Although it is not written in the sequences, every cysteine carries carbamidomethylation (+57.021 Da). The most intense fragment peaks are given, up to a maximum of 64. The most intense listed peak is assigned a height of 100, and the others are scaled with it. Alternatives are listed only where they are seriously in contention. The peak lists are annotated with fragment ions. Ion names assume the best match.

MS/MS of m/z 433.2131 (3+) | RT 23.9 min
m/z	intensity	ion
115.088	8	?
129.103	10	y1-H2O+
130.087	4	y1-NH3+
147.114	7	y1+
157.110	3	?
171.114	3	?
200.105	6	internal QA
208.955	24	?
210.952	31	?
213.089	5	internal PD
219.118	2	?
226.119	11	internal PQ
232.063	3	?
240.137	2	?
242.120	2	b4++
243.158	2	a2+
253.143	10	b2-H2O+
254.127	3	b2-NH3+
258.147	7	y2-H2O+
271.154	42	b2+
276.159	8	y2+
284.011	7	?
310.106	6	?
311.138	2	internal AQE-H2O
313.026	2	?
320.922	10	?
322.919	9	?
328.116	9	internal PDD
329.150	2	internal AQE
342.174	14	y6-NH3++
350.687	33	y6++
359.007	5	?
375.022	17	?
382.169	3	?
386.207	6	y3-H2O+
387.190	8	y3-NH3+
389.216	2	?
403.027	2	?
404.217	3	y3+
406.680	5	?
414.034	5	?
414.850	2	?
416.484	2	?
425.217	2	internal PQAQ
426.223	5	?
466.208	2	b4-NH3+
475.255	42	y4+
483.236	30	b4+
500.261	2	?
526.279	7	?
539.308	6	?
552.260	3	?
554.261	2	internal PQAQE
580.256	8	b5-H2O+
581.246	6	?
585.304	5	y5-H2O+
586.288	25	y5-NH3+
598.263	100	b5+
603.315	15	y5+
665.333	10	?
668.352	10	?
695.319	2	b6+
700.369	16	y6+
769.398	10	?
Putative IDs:
- RNPDDPQAQEK - near certain, 99%
Elemental formula: C52H84N18O21 | Matched intensity: 68% | From protein: DnaJ homolog subfamily B member 11 (DNAJB11, Q9UBS4) | Residues: 56-66 | Protein's organism: Homo sapiens | Measured neutral mass: 1296.617 Da

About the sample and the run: Taxonomy: Homo sapiens. Precursors were fragmented using HCD.